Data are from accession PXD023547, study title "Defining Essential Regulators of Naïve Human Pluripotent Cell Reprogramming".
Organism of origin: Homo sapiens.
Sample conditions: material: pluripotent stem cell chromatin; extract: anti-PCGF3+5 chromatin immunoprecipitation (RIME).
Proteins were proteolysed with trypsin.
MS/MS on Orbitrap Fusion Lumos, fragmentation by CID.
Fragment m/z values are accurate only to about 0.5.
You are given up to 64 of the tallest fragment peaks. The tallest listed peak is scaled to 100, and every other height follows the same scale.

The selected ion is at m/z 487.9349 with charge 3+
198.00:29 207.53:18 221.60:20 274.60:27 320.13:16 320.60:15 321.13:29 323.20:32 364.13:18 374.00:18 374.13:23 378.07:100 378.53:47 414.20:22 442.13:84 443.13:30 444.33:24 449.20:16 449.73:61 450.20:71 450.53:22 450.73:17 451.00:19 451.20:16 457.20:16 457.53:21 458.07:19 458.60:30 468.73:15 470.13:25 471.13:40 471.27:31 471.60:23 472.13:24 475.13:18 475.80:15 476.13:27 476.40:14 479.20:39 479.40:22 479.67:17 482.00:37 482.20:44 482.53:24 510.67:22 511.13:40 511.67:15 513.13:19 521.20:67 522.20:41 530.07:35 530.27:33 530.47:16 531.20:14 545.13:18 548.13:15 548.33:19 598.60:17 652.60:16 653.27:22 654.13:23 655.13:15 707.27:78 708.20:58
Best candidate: [TMTpro]-HAK[Glutaryl]WFQAR, 85%
PTMs: a TMTpro tag on the N-terminus and glutarylation on K3
Intensity explained: 32%
Backbone bonds with an ion: 5 of 7
Order not shown by the fragments: Q6-R8
Peak labels: 374.13 = y3 | 521.20 = y4 | 707.27 = y5 | 475.13 = y6 2+ | 511.13 = y7 2+ | 442.13 = b1 | 221.60 = b1 2+ | 513.13 = b2 | 378.07 = b3 2+ | 471.13 = b4 2+ | 414.20 = a1 | 482.20 = precursor-H2O 3+ | 443.13 = b1 isotope